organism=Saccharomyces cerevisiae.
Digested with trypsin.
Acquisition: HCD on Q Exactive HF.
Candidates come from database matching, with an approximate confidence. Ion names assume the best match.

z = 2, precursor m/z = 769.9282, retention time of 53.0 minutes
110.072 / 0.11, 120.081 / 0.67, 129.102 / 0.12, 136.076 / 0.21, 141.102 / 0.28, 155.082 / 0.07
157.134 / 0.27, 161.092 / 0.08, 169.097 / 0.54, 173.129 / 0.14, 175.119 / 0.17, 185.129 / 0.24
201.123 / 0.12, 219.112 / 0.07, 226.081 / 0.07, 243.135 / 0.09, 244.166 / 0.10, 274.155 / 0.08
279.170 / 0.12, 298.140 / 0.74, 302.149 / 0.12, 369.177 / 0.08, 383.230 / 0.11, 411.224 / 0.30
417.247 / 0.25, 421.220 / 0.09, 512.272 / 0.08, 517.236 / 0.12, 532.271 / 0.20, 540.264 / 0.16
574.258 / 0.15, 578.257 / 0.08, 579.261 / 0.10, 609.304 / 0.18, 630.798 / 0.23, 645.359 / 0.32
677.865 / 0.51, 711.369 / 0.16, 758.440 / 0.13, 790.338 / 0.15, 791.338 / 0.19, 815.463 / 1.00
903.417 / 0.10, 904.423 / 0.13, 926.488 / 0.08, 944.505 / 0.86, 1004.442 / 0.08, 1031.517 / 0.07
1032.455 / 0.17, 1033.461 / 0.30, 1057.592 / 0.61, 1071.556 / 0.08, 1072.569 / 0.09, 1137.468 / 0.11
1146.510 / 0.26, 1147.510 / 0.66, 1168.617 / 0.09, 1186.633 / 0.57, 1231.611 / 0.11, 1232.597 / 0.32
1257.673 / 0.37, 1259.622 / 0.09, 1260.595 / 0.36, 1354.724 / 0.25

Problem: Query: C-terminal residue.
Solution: Arginine (R).

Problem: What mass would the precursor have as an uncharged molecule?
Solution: The value is 1537.842 Da, the product of (m/z − 1.00728) and 2.

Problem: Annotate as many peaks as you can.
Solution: 175.119 = y(1), 417.247 = y(3), 532.271 = y(4), 645.359 = y(5), 758.440 = y(6), 815.463 = y(7), 944.505 = y(8), 1057.592 = y(9), 1186.633 = y(10), 1257.673 = y(11), 1354.724 = y(12), 677.865 = y(12)^2+, 185.129 = b(2), 926.488 = y(8)-18, 1168.617 = y(10)-18, 157.134 = a(2), 141.102 = int. AP-28, 169.097 = int. AP, 243.135 = int. EL, 298.140 = int. PAE, 369.177 = int. APAE, 411.224 = int. PAEL, 540.264 = int. PAELE

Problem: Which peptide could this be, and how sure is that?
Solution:
1. IAPAELEGLLDLER, probability 99%

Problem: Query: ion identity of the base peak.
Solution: m/z 815.463 is identified as y(7), representing the last 7 residues (GLLDLER), charge 1+.

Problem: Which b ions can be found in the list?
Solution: b2.